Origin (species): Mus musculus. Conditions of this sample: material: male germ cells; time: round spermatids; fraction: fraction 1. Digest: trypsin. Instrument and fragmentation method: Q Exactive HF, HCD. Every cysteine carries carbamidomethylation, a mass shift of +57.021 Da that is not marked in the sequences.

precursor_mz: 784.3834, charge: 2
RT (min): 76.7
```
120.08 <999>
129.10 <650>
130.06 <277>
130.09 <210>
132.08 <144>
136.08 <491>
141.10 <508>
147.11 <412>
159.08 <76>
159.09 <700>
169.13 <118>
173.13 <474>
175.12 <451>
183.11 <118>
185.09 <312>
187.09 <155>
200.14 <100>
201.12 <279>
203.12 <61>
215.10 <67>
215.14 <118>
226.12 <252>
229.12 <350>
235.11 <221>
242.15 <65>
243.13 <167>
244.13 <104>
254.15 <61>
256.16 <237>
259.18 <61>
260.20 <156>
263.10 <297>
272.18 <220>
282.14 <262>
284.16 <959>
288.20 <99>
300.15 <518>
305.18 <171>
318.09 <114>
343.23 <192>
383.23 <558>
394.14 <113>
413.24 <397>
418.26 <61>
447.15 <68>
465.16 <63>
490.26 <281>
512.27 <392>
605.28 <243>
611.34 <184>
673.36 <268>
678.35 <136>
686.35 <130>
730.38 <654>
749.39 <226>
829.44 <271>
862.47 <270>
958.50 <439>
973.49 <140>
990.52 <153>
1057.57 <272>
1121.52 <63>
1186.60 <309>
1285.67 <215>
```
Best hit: FDSDLQLAMELSAK
Confidence: confident, 99%
Chemical formula: C68H110N16O24S; Monoisotopic mass: 1566.7600 Da; Mass error: -4.9 ppm; Share of listed intensity explained: 27%; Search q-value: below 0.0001; Protein's organism: Mus musculus; Measured neutral mass: 1566.752 Da; Residues whose order the peaks leave open: F1-D2, S3-D4, M9-E10, S12-A13
Ion assignments: y(1) +K at 147.11; y(3) +SA at 305.18; y(4) +L at 418.26; y(6) +ME at 678.35; y(7) +A at 749.39; y(8) +L at 862.47; y(9) +Q at 990.52; b(2) +FD at 263.10; b(4) +SD at 465.16; y(1)-H2O at 129.10; y(1)-NH3 at 130.09; y(2)-H2O at 200.14; y(2)-NH3 at 201.12; y(9)-NH3 at 973.49; b(4)-H2O at 447.15; a(2) at 235.11; int. DSD at 318.09; immonium F at 120.08